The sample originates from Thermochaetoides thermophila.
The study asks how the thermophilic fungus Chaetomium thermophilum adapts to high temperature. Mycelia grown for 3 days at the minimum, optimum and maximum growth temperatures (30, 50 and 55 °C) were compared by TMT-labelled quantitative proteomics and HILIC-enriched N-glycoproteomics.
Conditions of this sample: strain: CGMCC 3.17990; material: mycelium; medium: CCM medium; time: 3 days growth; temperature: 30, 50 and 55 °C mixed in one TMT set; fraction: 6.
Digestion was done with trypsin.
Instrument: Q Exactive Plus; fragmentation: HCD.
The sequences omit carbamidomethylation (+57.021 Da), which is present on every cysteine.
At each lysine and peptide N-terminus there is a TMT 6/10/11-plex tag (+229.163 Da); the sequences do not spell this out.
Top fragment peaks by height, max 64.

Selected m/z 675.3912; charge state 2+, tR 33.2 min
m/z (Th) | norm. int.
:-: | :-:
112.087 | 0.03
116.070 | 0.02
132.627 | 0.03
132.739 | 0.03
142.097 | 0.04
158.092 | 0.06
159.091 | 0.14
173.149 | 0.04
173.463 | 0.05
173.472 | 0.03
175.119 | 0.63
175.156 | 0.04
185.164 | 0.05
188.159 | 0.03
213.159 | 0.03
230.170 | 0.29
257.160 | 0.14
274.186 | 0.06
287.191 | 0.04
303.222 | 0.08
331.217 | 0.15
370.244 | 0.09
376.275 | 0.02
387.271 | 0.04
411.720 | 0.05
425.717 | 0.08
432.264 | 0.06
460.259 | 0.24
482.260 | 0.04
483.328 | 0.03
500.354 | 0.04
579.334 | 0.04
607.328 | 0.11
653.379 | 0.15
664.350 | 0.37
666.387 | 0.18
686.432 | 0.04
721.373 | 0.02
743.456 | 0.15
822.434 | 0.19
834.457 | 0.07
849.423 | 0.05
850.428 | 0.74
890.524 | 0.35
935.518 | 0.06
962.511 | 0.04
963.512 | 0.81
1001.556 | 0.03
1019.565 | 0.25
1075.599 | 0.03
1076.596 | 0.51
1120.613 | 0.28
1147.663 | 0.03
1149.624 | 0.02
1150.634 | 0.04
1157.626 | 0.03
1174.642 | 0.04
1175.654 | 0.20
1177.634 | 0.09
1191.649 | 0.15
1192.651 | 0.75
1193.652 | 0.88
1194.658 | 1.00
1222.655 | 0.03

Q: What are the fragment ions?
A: b6 963.512, b5 850.428, y1 175.119, b7 1076.596, b4 664.350, y7 890.524, cleaved tag 230.170, y8 1019.565, b2 460.259, b8 1175.654, a5 822.434, precursor-H2O++ 666.387, y6 743.456, b1 331.217, immonium W 159.091, y2-NH3 257.160, b3 607.328, y3-NH3 370.244, a1 303.222, y1-NH3 158.092, a6 935.518, y2 274.186, a2 432.264, internal LV-CO 185.164, y5 686.432, y3 387.271, y4 500.354, a3 579.334, internal LV 213.159, a8 1147.663, y4-NH3 483.328, y8-H2O 1001.556, immonium R-NH3 112.087

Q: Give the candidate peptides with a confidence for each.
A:
- TEFGWLLVR [secure]